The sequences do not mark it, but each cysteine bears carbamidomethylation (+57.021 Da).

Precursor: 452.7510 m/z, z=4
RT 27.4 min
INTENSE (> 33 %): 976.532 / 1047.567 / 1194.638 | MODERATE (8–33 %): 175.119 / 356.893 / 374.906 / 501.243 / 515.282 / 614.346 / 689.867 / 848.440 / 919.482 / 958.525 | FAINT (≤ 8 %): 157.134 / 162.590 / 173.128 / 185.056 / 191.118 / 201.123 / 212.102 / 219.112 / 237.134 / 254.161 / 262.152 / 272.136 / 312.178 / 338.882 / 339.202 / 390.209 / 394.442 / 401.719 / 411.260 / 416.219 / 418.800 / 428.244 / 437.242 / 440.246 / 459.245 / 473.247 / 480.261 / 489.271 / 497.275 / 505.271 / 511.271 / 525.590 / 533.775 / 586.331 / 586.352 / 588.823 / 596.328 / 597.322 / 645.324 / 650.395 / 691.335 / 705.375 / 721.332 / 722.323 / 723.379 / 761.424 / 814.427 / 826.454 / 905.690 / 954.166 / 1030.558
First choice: DKLTGVFAPRPSTGPHK (very likely)
PTMs: none
Elemental formula: C81H130N24O23
Theoretical neutral mass: 1806.9741 Da
Precursor error: +0.5 ppm
Share of listed intensity explained: 63%
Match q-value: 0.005
Precursor neutral mass: 1806.975 Da
Cleavage: one end was not made by the enzyme
Annotation: y3^2 (191.12); int. FA (219.11); int. PR (254.16); b3-18 (339.20); y8^2 (440.25); y9-17^2 (480.26); b5-18 (497.28); b5 (515.28); a6 (586.35); y11-18^2 (588.82); b6-17 (597.32); b6 (614.35); y7-18 (705.38); y7 (723.38); b7 (761.42); y9-18 (958.53); y9 (976.53); y10-17 (1030.56); y10 (1047.57); y11 (1194.64)

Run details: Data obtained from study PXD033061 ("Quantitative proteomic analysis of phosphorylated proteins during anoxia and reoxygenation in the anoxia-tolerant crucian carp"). Sample origin: Carassius carassius. Sample details: material: brain; extract: phosphopeptides (TiO2 enrichment). Digest: trypsin. Mass spectrometer used: Q Exactive.